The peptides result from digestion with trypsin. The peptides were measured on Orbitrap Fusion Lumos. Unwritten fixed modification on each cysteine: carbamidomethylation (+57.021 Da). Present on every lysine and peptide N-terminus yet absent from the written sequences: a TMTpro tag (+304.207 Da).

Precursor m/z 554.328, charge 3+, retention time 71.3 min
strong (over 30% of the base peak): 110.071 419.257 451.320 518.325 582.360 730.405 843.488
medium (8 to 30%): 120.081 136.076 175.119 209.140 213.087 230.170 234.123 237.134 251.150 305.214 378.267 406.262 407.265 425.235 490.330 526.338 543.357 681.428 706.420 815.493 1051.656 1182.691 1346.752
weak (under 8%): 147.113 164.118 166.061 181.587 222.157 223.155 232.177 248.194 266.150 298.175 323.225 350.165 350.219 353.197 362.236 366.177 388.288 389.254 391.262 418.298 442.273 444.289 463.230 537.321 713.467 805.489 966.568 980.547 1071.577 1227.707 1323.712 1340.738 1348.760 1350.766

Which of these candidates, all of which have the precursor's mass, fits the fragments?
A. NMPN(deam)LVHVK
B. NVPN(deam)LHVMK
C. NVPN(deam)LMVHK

Option: B; peptide: NVPN(deam)LHVMK. A count of matched b and y ions gives 2 for A, 8 for B and 5 for C.

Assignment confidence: 0.98
Assigned peaks: 110.071 immonium H | 419.257 b1 | 518.325 b2 | 730.405 b4 | 582.360 y2 | 843.488 b5 | 451.320 y1 | 305.214 intact tag | 490.330 a2 | 681.428 y3 | 209.140 int. HV-CO | 251.150 int. LH | 237.134 int. HV | 213.087 int. PN(deam) | 815.493 a5 | 980.547 b6 | 223.155 int. LH-CO | 391.262 a1 | 350.219 int. LHV | 463.230 int. PN(deam)LH | 366.177 int. N(deam)LH